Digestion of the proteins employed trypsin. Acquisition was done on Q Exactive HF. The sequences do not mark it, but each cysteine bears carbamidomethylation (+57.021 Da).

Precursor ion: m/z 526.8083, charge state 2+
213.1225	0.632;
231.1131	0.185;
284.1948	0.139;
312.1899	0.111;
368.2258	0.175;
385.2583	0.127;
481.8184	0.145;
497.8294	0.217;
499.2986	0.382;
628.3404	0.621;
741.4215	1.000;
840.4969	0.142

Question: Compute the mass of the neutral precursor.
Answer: Using (m/z − 1.00728) × 2, the mass is 1051.602 Da.

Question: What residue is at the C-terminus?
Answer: Arginine (R)

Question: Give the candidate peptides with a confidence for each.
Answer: (+42.01)-VAVLENPLR [very high]

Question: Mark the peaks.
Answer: 213.12 = b2; 284.19 = a3; 312.19 = b3; 368.23 = y3-NH3; 385.26 = y3; 499.30 = y4; 628.34 = y5; 741.42 = y6; 840.50 = y7